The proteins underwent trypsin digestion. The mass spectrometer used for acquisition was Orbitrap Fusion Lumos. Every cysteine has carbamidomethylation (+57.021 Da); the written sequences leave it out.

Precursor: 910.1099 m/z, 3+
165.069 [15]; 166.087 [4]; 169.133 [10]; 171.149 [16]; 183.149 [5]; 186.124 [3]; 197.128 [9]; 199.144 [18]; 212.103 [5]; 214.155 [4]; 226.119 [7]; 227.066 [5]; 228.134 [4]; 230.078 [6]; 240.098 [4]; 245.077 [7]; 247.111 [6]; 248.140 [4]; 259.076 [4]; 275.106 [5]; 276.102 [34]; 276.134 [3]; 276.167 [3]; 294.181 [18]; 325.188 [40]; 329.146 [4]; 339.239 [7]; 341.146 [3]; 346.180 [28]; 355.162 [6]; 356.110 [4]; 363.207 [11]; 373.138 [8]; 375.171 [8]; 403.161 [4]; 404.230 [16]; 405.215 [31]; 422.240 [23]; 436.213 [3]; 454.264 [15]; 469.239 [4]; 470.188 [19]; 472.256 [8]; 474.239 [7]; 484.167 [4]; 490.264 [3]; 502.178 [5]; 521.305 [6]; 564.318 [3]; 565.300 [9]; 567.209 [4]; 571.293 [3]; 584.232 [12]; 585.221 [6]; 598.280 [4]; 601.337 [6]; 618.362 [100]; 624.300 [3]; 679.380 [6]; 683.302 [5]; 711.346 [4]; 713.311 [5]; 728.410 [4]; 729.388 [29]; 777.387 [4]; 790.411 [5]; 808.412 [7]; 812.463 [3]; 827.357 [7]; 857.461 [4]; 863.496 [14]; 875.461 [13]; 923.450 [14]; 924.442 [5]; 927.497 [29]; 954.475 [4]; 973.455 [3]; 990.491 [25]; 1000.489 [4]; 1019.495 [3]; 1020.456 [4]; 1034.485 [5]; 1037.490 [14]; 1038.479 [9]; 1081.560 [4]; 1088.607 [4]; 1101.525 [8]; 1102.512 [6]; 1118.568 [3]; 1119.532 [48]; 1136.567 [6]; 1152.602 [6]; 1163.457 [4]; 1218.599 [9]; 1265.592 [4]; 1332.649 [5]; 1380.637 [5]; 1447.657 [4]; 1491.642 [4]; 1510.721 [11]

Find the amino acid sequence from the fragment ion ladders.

In neutral form, the 3+ precursor at m/z 910.1099 has a mass of 2727.308 Da.

Series: y; read from: C-terminus; start: water plus a proton (19.018):
y2 294.181: +275.163 = perhaps F + K (order unknown)
y3 422.240: +128.059 = Q
y4 521.305: +99.065 = V
y5 618.362: +97.057 = P
y7 875.461: +257.099 = perhaps A + W, or C(+57.02) + P, or E + Q (order unknown)
y8 990.491: +115.030 = D
y9 1119.532: +129.041 = E
y10 1218.599: +99.067 = V
y11 1332.649: +114.050 = N
y12 1447.657: +115.008 = D
The last y ion falls 1280.66 short of MH+, which corresponds to an open gap

b-ion series, N-terminus onward, starting at 1.007 (a proton):
b2 199.144: +198.137 = a gap consistent with V + V
b3 346.180: +147.036 = M(+15.99)
b4 474.239: +128.059 = Q
b5 571.293: +97.054 = P
b7 812.463: +241.170 = perhaps K + L/I (order unknown)
b8 927.497: +115.034 = a gap consistent with D
b 1152.602: +225.105 = perhaps P + Q (order unknown)
b 1510.721: +358.119 = an open gap

From b 1152.602, y 1447.657 and the neutral mass: 129.06 = E

Together the steps give (198.137 Da)M(+15.99)QP(241.170 Da)(115.034 Da)(225.105 Da)EDNVED(257.099 Da)PVQ(275.163 Da), with each open stretch written as its mass.

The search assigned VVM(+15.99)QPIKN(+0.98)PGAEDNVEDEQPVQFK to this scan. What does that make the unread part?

VV weighs 198.137, for the gap of 198.137.
IK weighs 241.179, for the gap of 241.170.
N(+0.98) weighs 115.027, for the gap of 115.034.
PGA weighs 225.111, for the gap of 225.105.
EQ weighs 257.101, for the gap of 257.099.
FK weighs 275.163, for the gap of 275.163.
Total: 2727.306 Da calculated, 2727.308 Da from the precursor.

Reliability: good, 95%
Interpreted peaks: 618.362 y5 | 1119.532 y9 | 325.188 int. QPV | 276.102 int. M(+15.99)Q | 405.215 y3-17 | 729.388 y6-17 | 927.497 b8 | 346.180 b3 | 990.491 y8 | 422.240 y3 | 470.188 int. DEQP | 199.144 b2 | 294.181 y2 | 171.149 a2 | 404.230 y3-18 | 454.264 int. PIKN(+0.98) | 863.496 b8-64 | 875.461 y7 | 584.232 int. PGAEDN | 1510.721 b14 | 169.133 int. PV-28 | 1218.599 y10 | 197.128 int. PV | 472.256 int. PVQF | 1101.525 y9-18 | 375.171 int. VM(+15.99)Q | 373.138 int. DEQ | 339.239 int. PIK | 245.077 int. ED | 474.239 b4 | 226.119 int. QP | 355.162 int. EQP | 247.111 int. VM(+15.99) | 1102.512 y9-17 | 230.078 int. DN | 601.337 y5-17 | 521.305 y4 | 1152.602 b11 | 227.066 int. ED-18 | 1332.649 y11 | 502.178 int. EDEQ | 1447.657 y12 | 228.134 int. VQ | 248.140 int. QF-28 | 1265.592 y22^2 | 1088.607 b11-64 | 329.146 int. DNV | 571.293 b5 | 276.134 int. QF | 812.463 b7 | 341.146 int. N(+0.98)PGA | 973.455 y8-17